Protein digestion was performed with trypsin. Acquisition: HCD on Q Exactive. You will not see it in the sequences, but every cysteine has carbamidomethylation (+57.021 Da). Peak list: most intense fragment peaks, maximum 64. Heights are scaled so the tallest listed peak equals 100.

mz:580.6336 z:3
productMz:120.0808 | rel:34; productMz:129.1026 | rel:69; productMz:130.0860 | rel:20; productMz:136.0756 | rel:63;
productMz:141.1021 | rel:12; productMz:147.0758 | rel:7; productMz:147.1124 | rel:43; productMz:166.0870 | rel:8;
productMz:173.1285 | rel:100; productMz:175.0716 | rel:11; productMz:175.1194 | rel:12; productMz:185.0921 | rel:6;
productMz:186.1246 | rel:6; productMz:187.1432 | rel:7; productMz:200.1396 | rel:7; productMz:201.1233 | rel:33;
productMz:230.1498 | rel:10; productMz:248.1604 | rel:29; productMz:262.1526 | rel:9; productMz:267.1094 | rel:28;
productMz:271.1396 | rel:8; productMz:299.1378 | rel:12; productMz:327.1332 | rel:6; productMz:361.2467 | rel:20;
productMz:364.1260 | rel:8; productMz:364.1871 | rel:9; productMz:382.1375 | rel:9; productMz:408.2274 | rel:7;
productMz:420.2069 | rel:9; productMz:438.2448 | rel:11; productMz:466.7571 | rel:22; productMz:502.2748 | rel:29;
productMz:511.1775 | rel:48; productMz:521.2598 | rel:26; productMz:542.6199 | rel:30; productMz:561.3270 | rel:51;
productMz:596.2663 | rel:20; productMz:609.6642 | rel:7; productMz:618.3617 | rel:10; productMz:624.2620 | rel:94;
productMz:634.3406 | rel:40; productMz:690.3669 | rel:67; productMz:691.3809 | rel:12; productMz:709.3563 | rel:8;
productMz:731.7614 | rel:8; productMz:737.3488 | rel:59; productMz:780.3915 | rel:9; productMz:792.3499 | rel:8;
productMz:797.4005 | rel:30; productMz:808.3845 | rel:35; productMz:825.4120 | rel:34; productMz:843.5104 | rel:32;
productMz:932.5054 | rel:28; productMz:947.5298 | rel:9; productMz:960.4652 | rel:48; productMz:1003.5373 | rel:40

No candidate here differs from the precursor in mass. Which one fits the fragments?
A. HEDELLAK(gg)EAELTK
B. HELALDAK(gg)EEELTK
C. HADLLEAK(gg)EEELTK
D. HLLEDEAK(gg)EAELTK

A fits best. A count of matched b and y ions gives 16 for A, 5 for B, 4 for C and 12 for D.

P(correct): 99%
Ion assignments:
b5: 624.26
y1-18: 129.10
y6: 690.37
b6: 737.35
y5: 561.33
b4: 511.18
y1: 147.11
y8: 1003.54
b7: 808.38
b13^2: 797.40
y2: 248.16
y8^2: 502.27
b2: 267.11
y7: 932.51
y7^2: 466.76
a5: 596.27
y1-17: 130.09
y3: 361.25
y2-18: 230.15
b3: 382.14
a7: 780.39
b3-18: 364.13
a6: 709.36